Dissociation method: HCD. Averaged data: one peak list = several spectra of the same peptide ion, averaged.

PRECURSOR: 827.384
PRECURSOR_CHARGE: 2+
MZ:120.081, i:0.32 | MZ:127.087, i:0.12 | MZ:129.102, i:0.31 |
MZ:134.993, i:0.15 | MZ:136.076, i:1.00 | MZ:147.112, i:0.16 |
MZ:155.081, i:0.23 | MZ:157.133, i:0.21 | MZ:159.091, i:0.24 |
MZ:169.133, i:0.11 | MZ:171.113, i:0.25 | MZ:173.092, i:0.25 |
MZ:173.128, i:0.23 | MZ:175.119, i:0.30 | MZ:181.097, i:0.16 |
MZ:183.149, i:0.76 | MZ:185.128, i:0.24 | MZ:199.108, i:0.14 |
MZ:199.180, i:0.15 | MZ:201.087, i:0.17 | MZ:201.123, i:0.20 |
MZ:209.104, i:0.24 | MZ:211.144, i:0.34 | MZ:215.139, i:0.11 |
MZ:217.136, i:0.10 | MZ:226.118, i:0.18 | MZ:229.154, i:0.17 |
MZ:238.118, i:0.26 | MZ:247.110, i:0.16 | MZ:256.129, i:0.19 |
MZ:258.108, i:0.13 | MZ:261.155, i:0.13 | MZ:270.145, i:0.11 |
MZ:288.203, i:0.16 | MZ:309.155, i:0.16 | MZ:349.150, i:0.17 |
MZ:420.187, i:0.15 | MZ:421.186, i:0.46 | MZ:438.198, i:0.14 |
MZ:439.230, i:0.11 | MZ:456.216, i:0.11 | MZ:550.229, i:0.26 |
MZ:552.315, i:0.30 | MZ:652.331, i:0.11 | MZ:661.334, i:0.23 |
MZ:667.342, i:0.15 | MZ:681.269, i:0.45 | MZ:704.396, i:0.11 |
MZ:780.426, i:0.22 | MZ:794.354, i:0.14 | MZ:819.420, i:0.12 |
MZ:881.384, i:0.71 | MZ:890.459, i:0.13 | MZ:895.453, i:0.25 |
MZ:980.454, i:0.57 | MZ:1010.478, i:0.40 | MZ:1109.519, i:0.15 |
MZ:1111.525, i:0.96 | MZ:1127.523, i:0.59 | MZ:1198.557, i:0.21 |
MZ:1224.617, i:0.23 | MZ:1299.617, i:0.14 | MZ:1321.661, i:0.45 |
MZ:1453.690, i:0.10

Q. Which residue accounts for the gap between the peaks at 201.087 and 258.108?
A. Taking the difference yields 57.021, in agreement with glycine (G), residue mass 57.021.

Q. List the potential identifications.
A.
1. AEGPTAFVSIMEGCNK, very strong, 99%

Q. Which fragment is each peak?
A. y1 +K at 147.112; y2 +N at 261.155; y4 +GC at 421.186; y5 +E at 550.229; y6 +M at 681.269; y7 +I at 794.354; y8 +S at 881.384; y9 +V at 980.454; y10 +F at 1127.523; y11 +A at 1198.557; y12 +T at 1299.617; y14 +GP at 1453.690; b2 +AE at 201.087; b3 +G at 258.108; y1-H2O at 129.102; y10-H2O at 1109.519; b5-H2O at 438.198; a2 at 173.092; int(GPT-H2O) at 238.118; int(GPT) at 256.129; int(PTA) at 270.145; F immonium at 120.081